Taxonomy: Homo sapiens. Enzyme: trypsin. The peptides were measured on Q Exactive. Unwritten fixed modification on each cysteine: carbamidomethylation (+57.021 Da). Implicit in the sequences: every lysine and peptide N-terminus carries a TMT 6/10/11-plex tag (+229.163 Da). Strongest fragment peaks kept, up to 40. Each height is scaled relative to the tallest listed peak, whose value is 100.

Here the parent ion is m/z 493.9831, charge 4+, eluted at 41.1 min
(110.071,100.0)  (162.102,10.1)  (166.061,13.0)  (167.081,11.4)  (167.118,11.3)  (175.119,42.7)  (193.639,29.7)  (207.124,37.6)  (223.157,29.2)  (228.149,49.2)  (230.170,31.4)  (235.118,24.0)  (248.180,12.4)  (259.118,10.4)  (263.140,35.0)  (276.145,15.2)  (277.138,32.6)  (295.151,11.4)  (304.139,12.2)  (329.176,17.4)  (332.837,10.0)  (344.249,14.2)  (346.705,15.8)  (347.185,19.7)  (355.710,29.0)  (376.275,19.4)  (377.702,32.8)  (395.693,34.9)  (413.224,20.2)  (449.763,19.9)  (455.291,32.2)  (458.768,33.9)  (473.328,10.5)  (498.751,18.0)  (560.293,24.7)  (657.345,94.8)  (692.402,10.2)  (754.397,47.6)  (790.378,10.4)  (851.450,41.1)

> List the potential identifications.
- RS[+79.9663]PAS[+79.9663]PHPPPFTHR	99%

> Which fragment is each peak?
mz,ion
175.119,y(1) +R
413.224,y(3) +TH
560.293,y(4) +F
657.345,y(5) +P
329.176,y(5)^2
754.397,y(6) +P
377.702,y(6)^2
851.450,y(7) +P
193.639,b(1)^2 +R
277.138,b(2)^2 +S[+79.9663]
295.151,y(2)-NH3
455.291,b(2)-H3PO4
228.149,b(2)-H3PO4^2
790.378,b(5)-H3PO4
395.693,b(5)-H3PO4^2
207.124,internal-PH-CO
235.118,internal-PH
110.071,H immonium
230.170,whole tag

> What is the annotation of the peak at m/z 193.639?
The identity of the m/z 193.639 peak is b(1)^2: the first residue (R), charge 2+.

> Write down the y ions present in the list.
y1, y3, y4, y5, y6 and y7.